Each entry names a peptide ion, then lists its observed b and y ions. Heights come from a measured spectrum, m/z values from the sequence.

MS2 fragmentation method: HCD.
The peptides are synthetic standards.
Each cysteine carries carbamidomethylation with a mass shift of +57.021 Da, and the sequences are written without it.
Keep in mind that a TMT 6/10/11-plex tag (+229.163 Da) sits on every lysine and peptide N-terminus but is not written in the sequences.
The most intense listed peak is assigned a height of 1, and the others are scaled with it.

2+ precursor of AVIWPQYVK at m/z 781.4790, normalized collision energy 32
301.207:0.370 = b1,
376.276:0.370 = y1,
400.276:0.720 = b2,
432.263:0.050 = y5^2,
475.344:0.150 = y2,
513.360:1.000 = b3,
525.303:0.040 = y6^2,
638.407:0.140 = y3,
699.439:0.570 = b4,
766.466:0.060 = y4,
796.492:0.010 = b5,
863.519:0.890 = y5,
924.550:0.040 = b6,
1049.598:0.260 = y6,
1087.614:0.030 = b7,
1162.682:0.100 = y7,
1186.682:0.040 = b8,
1261.751:0.050 = y8

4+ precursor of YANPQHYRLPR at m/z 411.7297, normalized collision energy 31
175.119:0.070 = y1,
271.182:0.020 = y4^2,
272.172:0.050 = y2,
281.165:0.030 = y6^3,
352.714:0.130 = y5^2,
356.202:0.370 = y8^3,
385.256:0.050 = y3,
393.234:0.650 = b1,
421.243:0.700 = y6^2,
464.271:0.620 = b2,
485.272:0.470 = y7^2,
533.799:1.000 = y8^2,
578.314:0.440 = b3,
590.820:0.040 = y9^2,
626.339:0.010 = y10^2,
704.420:0.020 = y5,
803.425:0.010 = b5,
841.479:0.010 = y6

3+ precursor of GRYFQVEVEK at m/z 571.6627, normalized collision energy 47
222.150:0.521 = b2^2,
287.192:0.110 = b1,
303.682:0.096 = b3^2,
376.276:1.000 = y1,
377.216:0.192 = b4^2,
441.245:0.644 = b5^2,
443.293:0.151 = b2,
490.779:0.233 = b6^2,
505.318:0.863 = y2,
555.301:0.685 = b7^2,
604.387:0.521 = y3,
604.835:0.082 = b8^2,
669.356:0.041 = b9^2,
733.429:0.329 = y4,
753.424:0.274 = b4,
832.498:0.137 = y5,
881.483:0.192 = b5,
960.556:0.027 = y6,
980.552:0.055 = b6,
1109.594:0.192 = b7

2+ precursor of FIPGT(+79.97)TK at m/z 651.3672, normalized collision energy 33
376.276:0.130 = y1,
377.239:0.580 = b1,
406.709:0.020 = y5^2,
463.251:0.020 = y6^2,
477.323:0.380 = y2,
490.323:1.000 = b2,
644.397:0.020 = b4,
812.412:0.200 = y5,
925.496:0.020 = y6